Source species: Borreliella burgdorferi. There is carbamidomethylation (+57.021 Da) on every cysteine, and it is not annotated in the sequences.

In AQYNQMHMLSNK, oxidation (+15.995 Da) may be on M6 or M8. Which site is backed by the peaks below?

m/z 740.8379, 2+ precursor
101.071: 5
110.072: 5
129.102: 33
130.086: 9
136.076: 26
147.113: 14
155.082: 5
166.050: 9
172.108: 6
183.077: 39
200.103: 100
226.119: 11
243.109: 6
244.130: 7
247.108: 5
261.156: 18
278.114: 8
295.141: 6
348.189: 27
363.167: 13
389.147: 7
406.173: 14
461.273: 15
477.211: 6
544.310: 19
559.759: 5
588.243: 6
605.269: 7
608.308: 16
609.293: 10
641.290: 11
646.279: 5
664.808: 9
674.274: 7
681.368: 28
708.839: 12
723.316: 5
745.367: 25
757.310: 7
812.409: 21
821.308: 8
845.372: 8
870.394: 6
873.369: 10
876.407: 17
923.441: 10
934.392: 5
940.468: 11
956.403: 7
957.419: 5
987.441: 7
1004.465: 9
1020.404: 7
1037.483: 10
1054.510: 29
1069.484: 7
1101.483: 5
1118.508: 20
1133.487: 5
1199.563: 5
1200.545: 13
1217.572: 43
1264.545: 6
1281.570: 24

A modification at M8 accounts for y5 at 608.308, y6 at 745.367 and b7 at 873.369, whereas one at M6 does not. M8 is the site: AQYNQMHM[+15.9949]LSNK.

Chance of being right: 99%
Peak identities: [(101.071, "imm Q"), (110.072, "imm H"), (129.102, "y1-H2O"), (130.086, "y1-NH3"), (136.076, "imm Y"), (147.113, "y1"), (172.108, "a2"), (183.077, "b2-NH3"), (200.103, "b2"), (243.109, "internal-NQ"), (244.130, "y2-NH3"), (261.156, "y2"), (278.114, "internal-YN"), (348.189, "y3"), (363.167, "b3"), (406.173, "internal-QYN"), (461.273, "y4"), (477.211, "b4"), (544.310, "y5-CH4SO"), (559.759, "y9 2+"), (588.243, "b5-NH3"), (605.269, "b5"), (608.308, "y5"), (609.293, "y10-CH4SO 2+"), (641.290, "y10 2+"), (681.368, "y6-CH4SO"), (708.839, "p-CH4SO 2+"), (745.367, "y6"), (812.409, "y7-CH4SO"), (845.372, "a7"), (873.369, "b7"), (876.407, "y7"), (940.468, "y8-CH4SO"), (956.403, "b8-CH4SO"), (957.419, "b8-CH4SO M+1"), (987.441, "y8-NH3"), (1004.465, "y8"), (1020.404, "b8"), (1054.510, "y9-CH4SO"), (1069.484, "b9-CH4SO"), (1101.483, "y9-NH3"), (1118.508, "y9"), (1133.487, "b9"), (1217.572, "y10-CH4SO"), (1264.545, "y10-NH3"), (1281.570, "y10")]